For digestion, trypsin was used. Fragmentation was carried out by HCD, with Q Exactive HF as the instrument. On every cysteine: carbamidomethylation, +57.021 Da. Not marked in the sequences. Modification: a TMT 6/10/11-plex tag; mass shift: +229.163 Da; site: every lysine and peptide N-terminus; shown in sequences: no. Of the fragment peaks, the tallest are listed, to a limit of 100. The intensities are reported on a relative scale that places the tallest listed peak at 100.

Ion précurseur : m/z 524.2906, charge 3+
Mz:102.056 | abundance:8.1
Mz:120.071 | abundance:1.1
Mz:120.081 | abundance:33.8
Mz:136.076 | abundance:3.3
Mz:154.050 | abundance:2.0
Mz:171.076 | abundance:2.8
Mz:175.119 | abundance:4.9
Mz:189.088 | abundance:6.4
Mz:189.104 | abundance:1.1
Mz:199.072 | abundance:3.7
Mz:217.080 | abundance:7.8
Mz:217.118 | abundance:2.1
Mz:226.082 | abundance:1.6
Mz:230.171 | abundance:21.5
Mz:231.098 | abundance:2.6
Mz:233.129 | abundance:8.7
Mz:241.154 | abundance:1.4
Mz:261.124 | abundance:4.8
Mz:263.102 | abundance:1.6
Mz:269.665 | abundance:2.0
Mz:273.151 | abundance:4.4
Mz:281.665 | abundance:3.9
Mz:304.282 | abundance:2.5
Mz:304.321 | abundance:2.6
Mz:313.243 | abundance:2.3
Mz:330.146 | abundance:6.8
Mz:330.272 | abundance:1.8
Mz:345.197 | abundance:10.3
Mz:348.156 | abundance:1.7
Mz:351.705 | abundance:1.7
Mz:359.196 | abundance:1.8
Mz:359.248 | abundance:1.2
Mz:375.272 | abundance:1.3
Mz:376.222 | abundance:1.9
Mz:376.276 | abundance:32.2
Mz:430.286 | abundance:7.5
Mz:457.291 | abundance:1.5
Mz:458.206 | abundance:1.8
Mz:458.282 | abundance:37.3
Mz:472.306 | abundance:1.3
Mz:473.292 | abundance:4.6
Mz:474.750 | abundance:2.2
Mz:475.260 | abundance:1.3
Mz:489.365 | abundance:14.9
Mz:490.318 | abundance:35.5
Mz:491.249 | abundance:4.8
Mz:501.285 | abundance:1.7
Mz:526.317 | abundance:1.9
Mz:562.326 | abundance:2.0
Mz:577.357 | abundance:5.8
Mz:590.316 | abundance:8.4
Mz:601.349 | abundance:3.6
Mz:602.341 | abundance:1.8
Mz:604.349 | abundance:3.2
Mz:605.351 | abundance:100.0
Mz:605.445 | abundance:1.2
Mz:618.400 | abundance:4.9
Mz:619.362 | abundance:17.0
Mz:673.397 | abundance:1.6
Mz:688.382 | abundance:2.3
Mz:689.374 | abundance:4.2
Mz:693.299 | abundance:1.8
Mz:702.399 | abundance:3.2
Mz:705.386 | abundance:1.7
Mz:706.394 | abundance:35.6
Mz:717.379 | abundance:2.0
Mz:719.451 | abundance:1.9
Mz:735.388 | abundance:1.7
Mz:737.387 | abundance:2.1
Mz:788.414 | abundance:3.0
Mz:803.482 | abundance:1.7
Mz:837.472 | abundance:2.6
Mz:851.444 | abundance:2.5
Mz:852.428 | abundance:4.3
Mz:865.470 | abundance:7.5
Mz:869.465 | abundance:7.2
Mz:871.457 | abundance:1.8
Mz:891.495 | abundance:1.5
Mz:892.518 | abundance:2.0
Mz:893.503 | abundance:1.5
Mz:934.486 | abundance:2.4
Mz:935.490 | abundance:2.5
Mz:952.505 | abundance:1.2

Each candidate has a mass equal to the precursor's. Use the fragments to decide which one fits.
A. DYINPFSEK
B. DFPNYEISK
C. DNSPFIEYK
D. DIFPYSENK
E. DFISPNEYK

Which one? D, DIFPYSENK.

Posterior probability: 0.99
What each peak is: 376.28 is y1, 490.32 is y2, 619.36 is y3, 706.39 is y4, 869.47 is y5, 345.20 is b1, 458.28 is b2, 605.35 is b3, 702.40 is b4, 865.47 is b5, 952.51 is b6, 359.25 is y1-NH3, 472.31 is y2-H2O, 473.29 is y2-NH3, 601.35 is y3-H2O, 602.34 is y3-NH3, 688.38 is y4-H2O, 689.37 is y4-NH3, 851.44 is y5-H2O, 852.43 is y5-NH3, 474.75 is y6-H2O++, 934.49 is b6-H2O, 430.29 is a2, 577.36 is a3, 837.47 is a5, 189.09 is SE-CO internal, 199.07 is SE-H2O internal, 217.08 is SE internal, 233.13 is PY-CO internal, 261.12 is PY internal, 330.15 is PYS-H2O internal, 348.16 is PYS internal, 102.06 is immonium E, 120.08 is immonium F, 136.08 is immonium Y, 230.17 is cleaved tag, 935.49 is b6-H2O isotope